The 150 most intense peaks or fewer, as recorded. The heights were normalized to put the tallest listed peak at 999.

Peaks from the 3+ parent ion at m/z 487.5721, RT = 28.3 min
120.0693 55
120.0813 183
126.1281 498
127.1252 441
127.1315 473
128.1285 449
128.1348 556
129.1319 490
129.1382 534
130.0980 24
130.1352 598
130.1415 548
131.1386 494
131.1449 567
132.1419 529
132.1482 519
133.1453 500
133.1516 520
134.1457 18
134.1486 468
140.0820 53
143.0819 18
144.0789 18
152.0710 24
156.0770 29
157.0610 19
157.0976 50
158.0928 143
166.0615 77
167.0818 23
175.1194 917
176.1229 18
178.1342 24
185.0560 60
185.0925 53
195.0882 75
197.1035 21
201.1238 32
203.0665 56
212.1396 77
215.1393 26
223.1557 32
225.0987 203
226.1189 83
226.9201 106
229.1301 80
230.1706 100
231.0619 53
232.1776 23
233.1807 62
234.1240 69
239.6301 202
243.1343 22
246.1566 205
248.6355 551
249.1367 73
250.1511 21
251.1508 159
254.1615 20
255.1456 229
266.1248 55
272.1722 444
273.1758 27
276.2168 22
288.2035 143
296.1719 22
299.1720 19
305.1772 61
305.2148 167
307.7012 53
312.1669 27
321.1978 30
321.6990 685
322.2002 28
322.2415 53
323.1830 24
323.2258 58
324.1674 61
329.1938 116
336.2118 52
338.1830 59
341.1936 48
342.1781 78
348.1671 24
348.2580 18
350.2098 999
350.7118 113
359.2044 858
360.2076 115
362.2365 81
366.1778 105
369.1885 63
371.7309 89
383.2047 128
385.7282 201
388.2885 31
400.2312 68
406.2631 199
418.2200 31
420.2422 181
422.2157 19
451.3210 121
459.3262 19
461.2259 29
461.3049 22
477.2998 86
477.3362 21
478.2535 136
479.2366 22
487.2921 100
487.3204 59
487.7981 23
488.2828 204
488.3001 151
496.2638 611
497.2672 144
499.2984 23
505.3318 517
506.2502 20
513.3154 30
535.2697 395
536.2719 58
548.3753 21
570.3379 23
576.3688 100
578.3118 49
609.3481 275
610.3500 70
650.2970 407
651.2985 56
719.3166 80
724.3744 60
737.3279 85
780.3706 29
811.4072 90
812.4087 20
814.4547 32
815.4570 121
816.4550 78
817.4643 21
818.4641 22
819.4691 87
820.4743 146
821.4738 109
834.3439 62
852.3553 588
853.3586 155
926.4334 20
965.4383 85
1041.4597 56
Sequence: [+304.2071]-DDDSDLHSPR
Conf.: almost certain
Modifications: a TMTpro tag on the N-terminus | Formula: C53[13C]7H94N16[15N]2O24 | Error: +5.5 ppm | Matched intensity: 70% | Bond coverage: 9 of 9 | Stretches of unproven order: none
Peaks accounted for: y1 175.1194; y3 359.2044; y4 496.2638; reporter 130.1352; b5 852.3553; reporter 131.1449; reporter 128.1348; y4^2 248.6355; reporter 130.1415; reporter 129.1382; reporter 132.1419; reporter 133.1516; reporter 132.1482; reporter 133.1453; reporter 126.1281; reporter 131.1386; reporter 129.1319; reporter 127.1315; reporter 134.1486; reporter 128.1285; y2 272.1722; reporter 127.1252; b3 650.2970; b2 535.2697; y5 609.3481; y2-NH3 255.1456; int. HS 225.0987; y4-H2O^2 239.6301; b1 420.2422; tag ion 305.2148; int. LH 251.1508; b5 13C 853.3586; y4 13C 497.2672; y1-NH3 158.0928; y4-H2O 478.2535; y3 13C 360.2076; int. DLH 366.1778; y7 811.4072; b4 737.3279; b6 965.4383; b4-H2O 719.3166; y3-NH3 342.1781; y4^2 13C 249.1367; y5 13C 610.3500; b5-H2O 834.3439; y5^2 305.1772; int. DS-H2O 185.0560; y6 724.3744; int. LHS 338.1830; b2 13C 536.2719; int. DS 203.0665; b3 13C 651.2985; y9 1041.4597; int. SP 185.0925; int. DD 231.0619; int. SP-CO 157.0976; y3-H2O 341.1936; int. LH-CO 223.1557; y2 13C 273.1758; int. SP-H2O 167.0818; y4-NH3 479.2366; y5-H2O^2 296.1719; int. HS-CO 197.1035; y7 13C 812.4087; y2-H2O 254.1615; y8 926.4334; y1 13C 176.1229; reporter 134.1457

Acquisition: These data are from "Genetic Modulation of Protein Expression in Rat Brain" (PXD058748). Source organism: Rattus norvegicus. Recorded for this sample: material: whole brain. Digestion enzyme: trypsin. Precursors were fragmented using HCD; instrument: Orbitrap Fusion.